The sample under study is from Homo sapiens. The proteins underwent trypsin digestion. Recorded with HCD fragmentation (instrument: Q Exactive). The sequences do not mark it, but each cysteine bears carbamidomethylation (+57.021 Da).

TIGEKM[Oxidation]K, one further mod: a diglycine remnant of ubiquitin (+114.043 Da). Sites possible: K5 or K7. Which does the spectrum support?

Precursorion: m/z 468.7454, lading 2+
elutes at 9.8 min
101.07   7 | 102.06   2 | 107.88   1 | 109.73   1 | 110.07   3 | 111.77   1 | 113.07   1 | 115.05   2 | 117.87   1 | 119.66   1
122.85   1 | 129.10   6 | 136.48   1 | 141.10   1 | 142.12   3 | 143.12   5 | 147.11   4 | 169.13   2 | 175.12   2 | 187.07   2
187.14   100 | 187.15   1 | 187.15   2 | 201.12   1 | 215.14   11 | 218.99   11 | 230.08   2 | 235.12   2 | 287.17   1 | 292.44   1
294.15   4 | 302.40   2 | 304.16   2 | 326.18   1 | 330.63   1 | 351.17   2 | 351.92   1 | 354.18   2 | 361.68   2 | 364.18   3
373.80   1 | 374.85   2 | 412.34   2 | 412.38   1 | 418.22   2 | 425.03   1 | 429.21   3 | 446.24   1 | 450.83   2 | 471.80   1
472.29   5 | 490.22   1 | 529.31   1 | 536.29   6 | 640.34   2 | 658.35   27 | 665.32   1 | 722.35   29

The residue carrying it is K5: TIGEK[GG]M[Oxidation]K. Localization to K5 is in line with y1 at 147.11 and y2 at 294.15; localization to K7 is not.

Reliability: fairly high
Also possible: TLGEK[GG]M[Oxidation]K (very low)
Peak annotations (top candidate): 102.06 = immonium E, 129.10 = y1-H2O, 147.11 = y1, 187.07 = internal GE, 187.14 = a2, 215.14 = b2, 294.15 = y2, 361.68 = y5^2, 418.22 = y6^2, 429.21 = internal GEK[GG], 472.29 = y3-CH4SO, 536.29 = y3, 658.35 = y5-CH4SO, 665.32 = y4, 722.35 = y5